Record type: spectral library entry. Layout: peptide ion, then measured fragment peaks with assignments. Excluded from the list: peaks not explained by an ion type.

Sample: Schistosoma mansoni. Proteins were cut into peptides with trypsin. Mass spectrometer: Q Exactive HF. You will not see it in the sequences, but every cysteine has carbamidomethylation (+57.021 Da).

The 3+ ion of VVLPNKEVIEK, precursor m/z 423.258
102.055	19	imm. E
129.102	100	y1-H2O
130.086	37	y1-NH3
147.112	51	y1
171.149	58	a2
199.144	36	b2
258.145	24	y2-H2O
276.155	21	y2
389.238	8	y3
568.309	14	PNKEV internal
617.352	11	y5
745.446	15	y6
859.484	32	y7
956.539	94	y8
Certainty: 0.99

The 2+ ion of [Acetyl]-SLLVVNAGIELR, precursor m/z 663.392
175.119	12	y1
225.123	39	b2-H2O
243.133	40	b2
288.202	18	y2
328.223	7	a3
356.217	51	b3
417.245	4	y3
455.286	7	b4
587.351	9	y5
772.427	32	y7
871.498	100	y8
970.564	60	y9
Certainty: 0.99

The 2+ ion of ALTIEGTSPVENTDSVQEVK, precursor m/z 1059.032
147.112	3	y1
157.133	8	a2
169.133	4	PV-CO internal
185.128	8	b2
187.144	13	LT-CO internal
197.128	4	PV internal
215.138	12	LT internal
246.181	4	y2
258.108	2	QE internal
268.165	27	b3-H2O
286.175	18	b3
326.170	7	PVE internal
357.176	3	VQE internal
375.221	3	y3
381.249	11	b4-H2O
440.214	2	PVEN internal
486.256	2	y4-NH3
503.282	12	y4
510.294	5	b5-H2O
602.355	4	y5
668.361	4	b7-H2O
689.379	22	y6
804.405	6	y7
905.457	6	y8
1019.496	11	y9
1148.537	17	y10
1326.642	4	y12-H2O
1327.621	6	y12-NH3
1344.663	100	y12
1431.691	29	y13
1532.721	8	y14
1589.768	36	y15
1700.791	6	y16-H2O
1718.796	15	y16
Certainty: 0.99

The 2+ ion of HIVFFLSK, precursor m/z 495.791
110.070	68	imm. H
120.081	100	imm. F
129.102	47	y1-H2O
130.086	26	y1-NH3
147.113	25	y1
223.154	43	a2
234.144	11	y2
251.150	19	b2
616.361	7	a5
644.358	9	b5
740.435	38	y6
Certainty: 0.85